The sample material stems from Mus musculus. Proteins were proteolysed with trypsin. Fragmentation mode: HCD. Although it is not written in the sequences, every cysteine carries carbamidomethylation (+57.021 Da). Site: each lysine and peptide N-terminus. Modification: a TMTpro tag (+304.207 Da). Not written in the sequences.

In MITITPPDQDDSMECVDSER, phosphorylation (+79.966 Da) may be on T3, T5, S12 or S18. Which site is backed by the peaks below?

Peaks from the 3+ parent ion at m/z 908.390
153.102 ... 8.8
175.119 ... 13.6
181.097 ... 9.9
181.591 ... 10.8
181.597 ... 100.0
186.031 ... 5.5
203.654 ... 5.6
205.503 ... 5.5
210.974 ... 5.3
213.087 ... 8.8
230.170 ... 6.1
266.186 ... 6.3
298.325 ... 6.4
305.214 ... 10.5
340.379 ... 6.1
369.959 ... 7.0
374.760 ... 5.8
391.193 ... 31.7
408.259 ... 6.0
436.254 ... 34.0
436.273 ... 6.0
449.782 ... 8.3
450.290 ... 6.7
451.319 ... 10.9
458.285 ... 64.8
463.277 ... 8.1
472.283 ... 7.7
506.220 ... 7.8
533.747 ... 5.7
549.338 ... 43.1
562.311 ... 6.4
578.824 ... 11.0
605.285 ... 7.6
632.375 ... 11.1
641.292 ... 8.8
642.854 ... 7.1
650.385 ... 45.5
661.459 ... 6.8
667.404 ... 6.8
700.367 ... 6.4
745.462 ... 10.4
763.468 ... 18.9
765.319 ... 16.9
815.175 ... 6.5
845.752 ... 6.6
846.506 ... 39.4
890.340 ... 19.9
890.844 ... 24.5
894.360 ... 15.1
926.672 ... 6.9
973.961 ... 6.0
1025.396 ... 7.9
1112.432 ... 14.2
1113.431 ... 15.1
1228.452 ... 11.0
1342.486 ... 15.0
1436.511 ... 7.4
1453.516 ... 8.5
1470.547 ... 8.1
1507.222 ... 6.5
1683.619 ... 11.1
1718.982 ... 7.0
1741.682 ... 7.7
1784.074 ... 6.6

Compatible with b3 at 650.385 and b4 at 763.468: T5. Not compatible: T3. The ions y15^2+ at 890.340, y9 at 1112.432 and y11 at 1342.486 fit T5 and not S12. It is T5, and not S18, that fits y3 at 391.193, y6 at 765.319 and y15^2+ at 890.340. Modification site T5, peptide MITIT(+79.97)PPDQDDSMECVDSER.

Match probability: 99%
Peak assignments: 650.385 b3 | 549.338 b2 | 846.506 b5-98 | 436.254 b1 | 391.193 y3 | 890.844 y15^2+ M+1 | 890.340 y15^2+ | 763.468 b4 | 765.319 y6 | 894.360 y7 | 1113.431 y9 M+1 | 1342.486 y11 | 1112.432 y9 | 175.119 y1 | 632.375 b3-18 | 305.214 whole tag | 745.462 b4-18 | 213.087 internal-PD | 1453.516 y12-17 | 1470.547 y12 | 1025.396 y8 | 506.220 y4 | 605.285 y5 | 408.259 a1